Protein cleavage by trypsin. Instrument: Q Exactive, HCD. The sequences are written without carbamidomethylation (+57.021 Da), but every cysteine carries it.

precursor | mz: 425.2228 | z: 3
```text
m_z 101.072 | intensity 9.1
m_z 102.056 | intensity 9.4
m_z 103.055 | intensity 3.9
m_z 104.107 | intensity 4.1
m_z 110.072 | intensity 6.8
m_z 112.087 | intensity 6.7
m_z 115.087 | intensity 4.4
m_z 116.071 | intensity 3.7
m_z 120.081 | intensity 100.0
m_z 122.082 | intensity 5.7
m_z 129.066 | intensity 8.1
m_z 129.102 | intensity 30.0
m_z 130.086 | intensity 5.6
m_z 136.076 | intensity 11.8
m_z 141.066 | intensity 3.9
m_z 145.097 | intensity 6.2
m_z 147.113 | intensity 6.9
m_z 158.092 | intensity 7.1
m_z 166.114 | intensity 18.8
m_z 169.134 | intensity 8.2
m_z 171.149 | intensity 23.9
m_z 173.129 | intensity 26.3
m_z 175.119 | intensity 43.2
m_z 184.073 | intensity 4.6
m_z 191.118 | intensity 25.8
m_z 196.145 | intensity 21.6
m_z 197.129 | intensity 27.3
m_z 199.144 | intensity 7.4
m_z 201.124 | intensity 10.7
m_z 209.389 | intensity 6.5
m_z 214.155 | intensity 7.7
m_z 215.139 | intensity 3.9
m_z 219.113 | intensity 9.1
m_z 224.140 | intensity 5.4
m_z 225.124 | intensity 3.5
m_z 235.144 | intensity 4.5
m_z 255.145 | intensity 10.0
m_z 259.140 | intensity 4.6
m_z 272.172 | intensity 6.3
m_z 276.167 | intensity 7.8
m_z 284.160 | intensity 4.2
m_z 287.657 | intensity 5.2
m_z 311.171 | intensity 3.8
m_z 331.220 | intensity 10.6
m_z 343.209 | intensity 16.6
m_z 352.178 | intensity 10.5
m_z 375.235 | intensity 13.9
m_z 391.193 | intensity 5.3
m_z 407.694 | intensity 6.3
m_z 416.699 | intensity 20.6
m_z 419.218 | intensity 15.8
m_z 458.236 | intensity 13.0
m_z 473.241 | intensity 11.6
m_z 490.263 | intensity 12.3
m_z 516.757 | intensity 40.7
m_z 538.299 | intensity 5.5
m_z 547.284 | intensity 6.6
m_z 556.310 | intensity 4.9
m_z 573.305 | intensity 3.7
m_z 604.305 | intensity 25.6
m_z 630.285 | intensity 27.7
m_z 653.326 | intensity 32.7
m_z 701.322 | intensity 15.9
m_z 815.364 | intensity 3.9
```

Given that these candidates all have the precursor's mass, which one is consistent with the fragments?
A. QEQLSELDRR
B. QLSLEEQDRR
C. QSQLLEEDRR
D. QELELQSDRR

QLSLEEQDRR, choice B.

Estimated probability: 99%
Annotated peaks:
m/z 175.119: y1
m/z 331.220: y2
m/z 166.114: y2++
m/z 287.657: y4++
m/z 352.178: y5++
m/z 416.699: y6++
m/z 473.241: y7++
m/z 516.757: y8++
m/z 573.305: y9++
m/z 158.092: y1-NH3
m/z 815.364: y6-NH3
m/z 407.694: y6-H2O++
m/z 224.140: b2-H2O
m/z 225.124: b2-NH3
m/z 311.171: b3-H2O
m/z 101.072: a1
m/z 214.155: a2
m/z 419.218: prec-H2O+++
m/z 102.056: immonium E
m/z 112.087: immonium R-NH3